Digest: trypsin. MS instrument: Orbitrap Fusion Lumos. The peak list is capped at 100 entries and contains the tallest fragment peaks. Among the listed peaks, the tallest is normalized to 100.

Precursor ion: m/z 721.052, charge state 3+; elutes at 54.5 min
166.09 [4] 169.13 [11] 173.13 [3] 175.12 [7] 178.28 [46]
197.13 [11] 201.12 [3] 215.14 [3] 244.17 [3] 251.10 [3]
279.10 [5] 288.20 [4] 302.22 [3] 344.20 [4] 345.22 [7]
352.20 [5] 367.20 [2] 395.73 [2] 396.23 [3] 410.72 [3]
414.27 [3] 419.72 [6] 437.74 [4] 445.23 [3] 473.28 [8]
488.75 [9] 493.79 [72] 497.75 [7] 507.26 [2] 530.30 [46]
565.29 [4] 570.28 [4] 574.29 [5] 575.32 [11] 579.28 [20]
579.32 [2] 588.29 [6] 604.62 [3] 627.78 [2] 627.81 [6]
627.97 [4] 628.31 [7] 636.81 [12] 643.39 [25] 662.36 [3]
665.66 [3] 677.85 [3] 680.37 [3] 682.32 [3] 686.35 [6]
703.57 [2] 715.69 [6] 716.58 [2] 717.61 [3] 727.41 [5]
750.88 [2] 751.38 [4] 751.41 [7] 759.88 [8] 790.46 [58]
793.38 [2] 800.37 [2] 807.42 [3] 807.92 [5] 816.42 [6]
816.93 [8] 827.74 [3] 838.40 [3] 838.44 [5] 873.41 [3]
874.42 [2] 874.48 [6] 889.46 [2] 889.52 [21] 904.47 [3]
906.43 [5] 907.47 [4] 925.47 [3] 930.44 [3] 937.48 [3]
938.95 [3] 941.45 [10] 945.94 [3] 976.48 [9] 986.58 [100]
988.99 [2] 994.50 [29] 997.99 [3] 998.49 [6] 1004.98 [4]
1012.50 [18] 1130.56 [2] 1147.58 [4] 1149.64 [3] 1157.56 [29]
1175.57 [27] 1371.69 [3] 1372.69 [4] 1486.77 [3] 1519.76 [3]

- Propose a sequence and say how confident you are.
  {"TLHVQTASSSYPVFIGQGIR": 0.99}

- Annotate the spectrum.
  y9+ 986.58
y9++ 493.79
y7+ 790.46
y5+ 530.30
b10-H2O+ 994.50
b11-H2O+ 1157.56
b11+ 1175.57
y6+ 643.39
y8+ 889.52
b11-H2O++ 579.28
b10+ 1012.50
b12++ 636.81
y10++ 575.32
b2-H2O+ 197.13
b15++ M+1 816.93
b14++ 759.88
y4+ 473.28
y1+ 175.12
b7+ 751.41
y3+ 345.22
b12-NH3++ 628.31
b10-H2O++ 497.75
b11++ 588.29
b12-H2O++ 627.81
b15++ 816.42
b8++ 419.72
b13++ 686.35
b3+ 352.20
b8+ 838.44
b15-H2O++ M+1 807.92
b13+ M+1 1372.69
y2+ 288.20
a11+ 1147.58
b14-H2O++ M+1 751.38
internal PVF 344.20
b9-H2O+ 907.47
y10+ 1149.64
b6+ 680.37
b13+ 1371.69
b8-H2O++ 410.72
b2+ 215.14
internal SY 251.10
b18++ 937.48
b15-H2O++ 807.42
b9+ 925.47
y12++ 662.36
b5+ 579.32
internal YPVF 507.26
b14-H2O++ 750.88
y7++ 395.73
b7-H2O++ 367.20

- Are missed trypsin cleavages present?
  No.

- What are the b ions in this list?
  b2, b3, b5, b6, b7, b8, b9, b10, b11, b12, b13, b14, b15 and b18.

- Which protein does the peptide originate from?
  3-dehydroquinate synthase (aroB, P31102), residues 3 to 22.